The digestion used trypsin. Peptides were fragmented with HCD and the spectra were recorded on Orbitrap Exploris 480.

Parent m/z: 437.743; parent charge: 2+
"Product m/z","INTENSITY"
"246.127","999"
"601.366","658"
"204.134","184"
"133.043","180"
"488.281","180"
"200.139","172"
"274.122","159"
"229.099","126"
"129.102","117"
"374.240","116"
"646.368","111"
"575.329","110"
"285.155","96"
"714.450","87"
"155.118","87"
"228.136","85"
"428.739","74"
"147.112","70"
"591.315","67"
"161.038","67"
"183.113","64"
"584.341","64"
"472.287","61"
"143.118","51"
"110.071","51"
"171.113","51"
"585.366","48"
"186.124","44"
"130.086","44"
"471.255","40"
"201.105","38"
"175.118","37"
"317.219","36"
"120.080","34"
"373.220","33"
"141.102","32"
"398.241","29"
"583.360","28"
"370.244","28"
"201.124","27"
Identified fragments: {"147.112": "y1+", "204.134": "y2+", "317.219": "y3+", "374.240": "y4+", "488.281": "y5+", "601.366": "y6+", "714.450": "y7+", "274.122": "b2+", "129.102": "y1-H2O+", "130.086": "y1-NH3+", "186.124": "y2-H2O+", "471.255": "y5-NH3+", "584.341": "y6-NH3+", "133.043": "a1+", "246.127": "a2+", "428.739": "prec-H2O++", "143.118": "internal-GL-CO", "171.113": "internal-GL", "200.139": "internal-LN-CO", "228.136": "internal-LN", "285.155": "internal-LNG", "398.241": "internal-ILNG"}
Rank 1: C(cam)ILNGLGK
Confidence: very strong
Alternatives: n/a
PTMs: carbamidomethylation on C1; Calculated monoisotopic mass: 873.4742 Da; Share of listed intensity explained: 77%; Bonds covered: 7 of 7; Measured neutral mass: 873.471 Da